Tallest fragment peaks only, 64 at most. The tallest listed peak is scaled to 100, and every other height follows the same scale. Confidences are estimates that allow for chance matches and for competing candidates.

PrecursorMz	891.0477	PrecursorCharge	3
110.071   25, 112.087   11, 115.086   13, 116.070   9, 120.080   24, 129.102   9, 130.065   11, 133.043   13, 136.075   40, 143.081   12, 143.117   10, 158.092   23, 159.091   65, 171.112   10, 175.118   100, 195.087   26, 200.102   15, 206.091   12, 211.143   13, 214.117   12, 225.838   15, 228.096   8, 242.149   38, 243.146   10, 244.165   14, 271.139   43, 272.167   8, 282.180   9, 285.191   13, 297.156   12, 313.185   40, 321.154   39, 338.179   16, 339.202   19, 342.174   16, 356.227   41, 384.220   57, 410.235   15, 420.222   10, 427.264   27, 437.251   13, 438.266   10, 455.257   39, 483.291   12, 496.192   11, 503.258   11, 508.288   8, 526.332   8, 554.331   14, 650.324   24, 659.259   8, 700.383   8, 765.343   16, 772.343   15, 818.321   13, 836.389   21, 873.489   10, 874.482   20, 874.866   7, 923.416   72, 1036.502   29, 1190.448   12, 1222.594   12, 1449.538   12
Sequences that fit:
#1 GHWDYLC[+57.0215]EEMQWLSADFAQER [0.99]
Calculated monoisotopic mass: 2670.1268 Da
Explained intensity: 46%
Backbone bonds with an ion: 13 of 20
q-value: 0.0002
Source protein: Helicase SRCAP (SRCAP, Q6ZRS2)
Position in protein: 135-155
Organism: Homo sapiens
Observed mass: 2670.121 Da
Stretches of unproven order: G1-H2, W3-D4, C7-E9, M10-Q11, A18-E20
Assigned peaks:
110.071 imm. H
112.087 imm. R-NH3
120.080 imm. F
133.043 imm. C(cam)
136.075 imm. Y
158.092 y1-NH3
159.091 imm. W
175.118 y1
195.087 b2
200.102 internal AQ
496.192 b4
503.258 y4
650.324 y5
659.259 b5
765.343 y6
772.343 b6
818.321 b12^2+
836.389 y7
874.866 b13^2+
923.416 y8
1036.502 y9
1190.448 b9
1222.594 y10
1449.538 b11

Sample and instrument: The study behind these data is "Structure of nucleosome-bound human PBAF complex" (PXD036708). This one is from Homo sapiens. The sample: strain: Expi293F; material: purified recombinant PBAF complex bound to acetylated nucleosome; treatment: DSS cross-linking with ADP-BeF3. The digesting enzyme was trypsin. The fragmentation method was HCD, and the measurements were made on Q Exactive.